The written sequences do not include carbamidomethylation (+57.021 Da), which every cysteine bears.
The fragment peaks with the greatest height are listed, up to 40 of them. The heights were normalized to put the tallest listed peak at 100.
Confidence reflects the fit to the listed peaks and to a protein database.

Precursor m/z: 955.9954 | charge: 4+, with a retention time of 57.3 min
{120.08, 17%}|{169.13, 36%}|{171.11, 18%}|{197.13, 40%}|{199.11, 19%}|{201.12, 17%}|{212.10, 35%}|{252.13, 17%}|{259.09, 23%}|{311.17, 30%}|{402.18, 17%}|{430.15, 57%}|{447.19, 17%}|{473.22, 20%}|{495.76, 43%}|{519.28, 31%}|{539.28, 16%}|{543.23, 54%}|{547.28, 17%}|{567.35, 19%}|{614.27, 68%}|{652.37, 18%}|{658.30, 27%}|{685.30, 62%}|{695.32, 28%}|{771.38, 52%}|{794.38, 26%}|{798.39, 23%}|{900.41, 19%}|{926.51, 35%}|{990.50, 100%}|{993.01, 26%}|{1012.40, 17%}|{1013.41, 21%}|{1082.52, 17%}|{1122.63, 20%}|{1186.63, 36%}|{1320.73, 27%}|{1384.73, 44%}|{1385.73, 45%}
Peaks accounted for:
212.10: y3++ +M[+15.9949]TR
695.32: y6+ +GSQ
794.38: y7+ +V
990.50: y9+ +PV
495.76: y9++
1186.63: y11+ +PV
1384.73: y13+ +PT
402.18: b4+
473.22: b5+ +A
658.30: b7+ +GQ
771.38: b8+ +I
926.51: y9-CH4SO+
1122.63: y11-CH4SO+
1320.73: y13-CH4SO+
447.19: int PTM[+15.9949]T
567.35: int PATALL
1385.73: y13+ isotope
Sequences that fit:
#1 AMQAAGQIPATALLPTM[+15.9949]TPDGLAVTPTPVPVVGSQM[+15.9949]TR: probable
PTMs: oxidation on M17 and oxidation on M36
Chemical formula: C165H278N44O53S3
Mass error: -1.3 ppm
Observed mass: 3819.952 Da
Residues whose order the peaks leave open: A1-A4, G6-Q7, P9-T25, P26-T27, P28-V29, P30-V31, G33-Q35, M36-R38

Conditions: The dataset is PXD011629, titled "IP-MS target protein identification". Sample details: material: SDS-PAGE gel band of immunoprecipitate; treatment: immunoprecipitation with monoclonal antibody; extract: antibody pull-down, in-gel digest. Protease: trypsin. Frag. method: HCD.